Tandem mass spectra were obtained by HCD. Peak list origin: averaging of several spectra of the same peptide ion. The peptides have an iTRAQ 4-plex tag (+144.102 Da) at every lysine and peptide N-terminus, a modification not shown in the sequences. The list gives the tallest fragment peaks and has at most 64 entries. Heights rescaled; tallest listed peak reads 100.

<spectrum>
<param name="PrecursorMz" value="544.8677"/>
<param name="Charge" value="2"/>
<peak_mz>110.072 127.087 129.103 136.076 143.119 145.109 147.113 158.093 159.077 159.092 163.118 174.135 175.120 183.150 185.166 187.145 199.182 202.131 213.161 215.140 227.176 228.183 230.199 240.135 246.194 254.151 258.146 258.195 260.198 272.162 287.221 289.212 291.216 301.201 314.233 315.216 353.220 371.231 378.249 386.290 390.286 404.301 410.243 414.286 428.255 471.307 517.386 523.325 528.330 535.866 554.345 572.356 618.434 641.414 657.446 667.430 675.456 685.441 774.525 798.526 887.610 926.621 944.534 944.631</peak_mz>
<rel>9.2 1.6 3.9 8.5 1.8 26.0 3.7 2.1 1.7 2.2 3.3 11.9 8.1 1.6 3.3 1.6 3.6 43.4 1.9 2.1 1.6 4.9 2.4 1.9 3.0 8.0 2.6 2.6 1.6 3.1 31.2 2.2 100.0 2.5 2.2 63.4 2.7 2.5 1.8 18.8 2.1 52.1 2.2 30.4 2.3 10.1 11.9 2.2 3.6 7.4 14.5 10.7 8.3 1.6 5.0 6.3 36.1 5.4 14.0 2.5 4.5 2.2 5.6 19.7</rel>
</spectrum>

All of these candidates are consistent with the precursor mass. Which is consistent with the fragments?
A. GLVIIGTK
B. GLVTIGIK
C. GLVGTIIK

Which one? C, GLVGTIIK.

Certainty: 0.99
Peaks accounted for:
ion	m/z
whole tag	145.109
int(GT)	159.077
a1	174.135
int(LV-CO)	185.166
int(TI-CO)	187.145
int(II-CO)	199.182
b1	202.131
int(LV)	213.161
int(TI)	215.140
int(II)	227.176
int(VGT-H2O)	240.135
int(GTI-H2O)	254.151
int(VGT)	258.146
int(GTI)	272.162
a2	287.221
y1	291.216
b2	315.216
int(LVGT)	371.231
a3	386.290
y2	404.301
b3	414.286
b4	471.307
y3	517.386
parent-H2O 2+	535.866
b5-H2O	554.345
b5	572.356
y4	618.434
y5-H2O	657.446
b6-H2O	667.430
y5	675.456
b6	685.441
y6	774.525
b7	798.526
y7	887.610